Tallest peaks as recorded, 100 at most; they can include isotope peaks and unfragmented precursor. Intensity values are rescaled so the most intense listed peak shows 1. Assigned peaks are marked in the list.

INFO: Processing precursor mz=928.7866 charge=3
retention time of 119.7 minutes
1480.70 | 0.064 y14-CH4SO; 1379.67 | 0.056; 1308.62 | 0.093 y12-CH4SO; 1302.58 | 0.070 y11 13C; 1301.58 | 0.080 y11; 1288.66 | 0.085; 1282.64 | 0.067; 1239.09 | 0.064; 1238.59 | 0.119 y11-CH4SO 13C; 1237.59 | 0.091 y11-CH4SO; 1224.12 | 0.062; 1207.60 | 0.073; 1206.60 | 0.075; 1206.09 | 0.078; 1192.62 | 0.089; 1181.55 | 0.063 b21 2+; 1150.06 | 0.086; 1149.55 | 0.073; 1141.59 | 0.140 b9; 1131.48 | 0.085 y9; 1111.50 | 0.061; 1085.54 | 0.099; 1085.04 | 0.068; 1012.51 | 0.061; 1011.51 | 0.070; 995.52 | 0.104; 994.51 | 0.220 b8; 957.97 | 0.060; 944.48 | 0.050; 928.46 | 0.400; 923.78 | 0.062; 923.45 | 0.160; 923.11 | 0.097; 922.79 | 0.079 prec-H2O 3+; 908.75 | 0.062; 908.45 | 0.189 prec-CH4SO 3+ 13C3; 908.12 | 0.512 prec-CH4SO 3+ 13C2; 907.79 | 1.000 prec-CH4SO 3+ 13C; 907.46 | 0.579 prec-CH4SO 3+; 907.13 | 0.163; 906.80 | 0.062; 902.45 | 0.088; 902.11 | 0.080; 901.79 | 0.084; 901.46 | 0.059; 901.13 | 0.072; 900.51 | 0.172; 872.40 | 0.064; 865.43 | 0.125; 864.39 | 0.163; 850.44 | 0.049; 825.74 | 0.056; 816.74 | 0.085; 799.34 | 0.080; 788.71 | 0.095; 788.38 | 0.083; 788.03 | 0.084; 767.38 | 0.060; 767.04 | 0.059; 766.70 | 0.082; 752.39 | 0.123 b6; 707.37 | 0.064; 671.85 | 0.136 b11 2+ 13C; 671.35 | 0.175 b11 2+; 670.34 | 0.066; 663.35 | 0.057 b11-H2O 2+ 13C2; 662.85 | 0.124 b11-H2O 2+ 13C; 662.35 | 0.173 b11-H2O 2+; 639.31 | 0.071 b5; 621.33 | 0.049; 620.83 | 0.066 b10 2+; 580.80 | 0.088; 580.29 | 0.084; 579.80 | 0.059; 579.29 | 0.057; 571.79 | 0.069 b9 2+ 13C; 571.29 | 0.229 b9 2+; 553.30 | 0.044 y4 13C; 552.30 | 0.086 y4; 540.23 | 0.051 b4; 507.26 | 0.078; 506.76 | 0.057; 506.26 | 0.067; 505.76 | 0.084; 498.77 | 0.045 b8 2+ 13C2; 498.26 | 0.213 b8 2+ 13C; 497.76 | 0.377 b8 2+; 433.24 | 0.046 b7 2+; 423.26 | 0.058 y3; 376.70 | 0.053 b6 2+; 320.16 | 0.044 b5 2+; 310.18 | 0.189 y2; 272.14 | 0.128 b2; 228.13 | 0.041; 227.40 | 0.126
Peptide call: RDHMVLLEFVTAAGITHGM(+15.99)DELYK plus a sodium ion in place of a proton (+21.982 Da), site not determined 0.90
Source protein: Green fluorescent protein (GFP, P42212); Residues: 215-238; Measured neutral mass: 2783.338 Da

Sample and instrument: Sample from Streptococcus pneumoniae D39. Sample conditions: strain: D39; material: cell lysate; medium: C+Y medium; time: exponential phase (OD600 0.2); extract: GFP-Trap pull-down. For digestion, trypsin was used. Mass spectrometer used: Orbitrap Exploris 480.